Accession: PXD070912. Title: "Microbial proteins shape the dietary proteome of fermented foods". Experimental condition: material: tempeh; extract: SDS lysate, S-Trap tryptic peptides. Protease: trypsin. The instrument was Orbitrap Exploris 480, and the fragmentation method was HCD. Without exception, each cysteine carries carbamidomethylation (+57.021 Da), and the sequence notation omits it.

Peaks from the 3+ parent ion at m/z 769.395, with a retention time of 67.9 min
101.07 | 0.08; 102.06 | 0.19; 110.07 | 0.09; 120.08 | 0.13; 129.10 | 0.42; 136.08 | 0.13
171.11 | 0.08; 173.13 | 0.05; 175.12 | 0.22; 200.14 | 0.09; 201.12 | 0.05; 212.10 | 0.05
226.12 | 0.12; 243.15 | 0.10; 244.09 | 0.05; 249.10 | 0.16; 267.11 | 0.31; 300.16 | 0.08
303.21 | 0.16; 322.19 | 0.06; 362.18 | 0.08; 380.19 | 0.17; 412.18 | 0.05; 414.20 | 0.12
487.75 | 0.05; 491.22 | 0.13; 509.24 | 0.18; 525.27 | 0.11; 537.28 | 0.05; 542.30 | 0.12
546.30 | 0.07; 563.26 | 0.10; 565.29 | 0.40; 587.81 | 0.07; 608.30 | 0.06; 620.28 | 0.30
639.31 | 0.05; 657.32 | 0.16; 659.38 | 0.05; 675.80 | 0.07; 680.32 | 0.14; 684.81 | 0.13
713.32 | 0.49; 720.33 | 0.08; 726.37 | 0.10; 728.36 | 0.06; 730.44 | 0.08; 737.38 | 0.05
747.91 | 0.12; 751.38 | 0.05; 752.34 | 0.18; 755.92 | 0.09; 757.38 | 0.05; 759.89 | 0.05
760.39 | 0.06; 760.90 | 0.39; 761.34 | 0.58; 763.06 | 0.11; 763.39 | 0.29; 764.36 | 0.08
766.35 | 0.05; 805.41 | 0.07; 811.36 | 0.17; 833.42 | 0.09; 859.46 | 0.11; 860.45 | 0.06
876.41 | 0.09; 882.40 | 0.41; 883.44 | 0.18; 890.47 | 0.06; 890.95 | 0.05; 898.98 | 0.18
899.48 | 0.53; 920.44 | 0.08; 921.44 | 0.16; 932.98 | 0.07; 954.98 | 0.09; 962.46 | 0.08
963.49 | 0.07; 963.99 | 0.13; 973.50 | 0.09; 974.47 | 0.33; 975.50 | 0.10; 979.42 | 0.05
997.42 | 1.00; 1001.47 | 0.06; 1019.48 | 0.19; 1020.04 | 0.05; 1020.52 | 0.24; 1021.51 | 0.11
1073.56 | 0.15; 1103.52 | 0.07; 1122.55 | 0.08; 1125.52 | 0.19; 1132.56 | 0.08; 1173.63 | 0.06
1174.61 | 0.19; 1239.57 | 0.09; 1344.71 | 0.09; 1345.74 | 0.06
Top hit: EHLEPNLEGLTVDEAIQN(+0.98)KR
Conf.: very likely
Next best: EHLEPNLEGLTVDEAIQ(+0.98)NKR [long shot]
The fragments leave the site open.
Modified residues: deamidation on N18
Elemental formula: C98H160N28O36
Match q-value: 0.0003
Order not shown by the fragments: P5-N6, E14-A15, Q17-N18
Assignments under the best match: immonium Q (101.07), a1+ (102.06), immonium H (110.07), y1+ (175.12), b2-H2O+ (249.10), b2+ (267.11), internal LEG (300.16), y2+ (303.21), b3-H2O+ (362.18), b3+ (380.19), internal NLEG (414.20), y8++ (487.75), b4-H2O+ (491.22), b4+ (509.24), y9++ (537.28), y4+ (546.30), y10++ (587.81), b11-H2O++ (608.30), y5+ (659.38), b6+ (720.33), y19+++ (726.37), y13++ (737.38), precursor-H2O+++ (763.39), b7+ (833.42), y7+ (859.46), y16-H2O++ (890.47), y16-NH3++ (890.95), y16++ (899.48), y17-H2O++ (954.98), b8+ (962.46), y17++ (963.99), b9-H2O+ (1001.47), b9+ (1019.48), y18++ (1020.52), y9+ (1073.56), b10+ (1132.56), y10+ (1174.61), y12+ (1344.71)